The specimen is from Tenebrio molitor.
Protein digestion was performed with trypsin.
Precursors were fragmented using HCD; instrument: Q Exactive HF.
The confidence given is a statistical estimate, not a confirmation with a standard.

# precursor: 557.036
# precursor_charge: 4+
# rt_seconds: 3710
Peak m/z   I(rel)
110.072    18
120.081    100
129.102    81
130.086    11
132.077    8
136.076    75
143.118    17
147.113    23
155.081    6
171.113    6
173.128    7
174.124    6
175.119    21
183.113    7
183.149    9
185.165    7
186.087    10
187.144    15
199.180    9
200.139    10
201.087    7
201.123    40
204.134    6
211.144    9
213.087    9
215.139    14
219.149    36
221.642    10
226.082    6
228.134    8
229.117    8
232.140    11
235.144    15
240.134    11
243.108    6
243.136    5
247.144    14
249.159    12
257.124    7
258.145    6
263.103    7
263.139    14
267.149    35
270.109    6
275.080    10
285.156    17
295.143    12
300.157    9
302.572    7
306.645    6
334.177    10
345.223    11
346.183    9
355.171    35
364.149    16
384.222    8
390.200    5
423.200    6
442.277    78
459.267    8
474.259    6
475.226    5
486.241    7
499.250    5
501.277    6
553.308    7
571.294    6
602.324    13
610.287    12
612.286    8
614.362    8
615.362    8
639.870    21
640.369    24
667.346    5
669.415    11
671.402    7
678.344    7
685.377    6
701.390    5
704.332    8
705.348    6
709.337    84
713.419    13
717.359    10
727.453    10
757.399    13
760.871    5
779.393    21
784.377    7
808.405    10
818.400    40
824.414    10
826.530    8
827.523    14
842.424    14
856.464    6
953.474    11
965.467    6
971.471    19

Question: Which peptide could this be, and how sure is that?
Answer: LTEKPDGTIEAVYVPHEGNR (confidence 0.99)

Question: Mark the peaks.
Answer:
110.07: H immonium
136.08: Y immonium
175.12: y1
187.14: a2
215.14: b2
270.11: PDG internal
300.16: EAV internal
306.65: y5 2+
334.18: AVY internal
346.18: y3
355.17: y6 2+
475.23: y4
486.24: y8 2+
571.29: y10 2+
612.29: y5
709.34: y6
808.41: y7
824.41: b8-H2O
842.42: b8
971.47: y8

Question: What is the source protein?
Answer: Calponin-homology (CH) domain-containing protein (GEV33_006062, A0A8J6HDC3), residues 815 to 834.

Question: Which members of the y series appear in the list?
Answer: y1, y3, y4, y5, y6, y7, y8 and y10.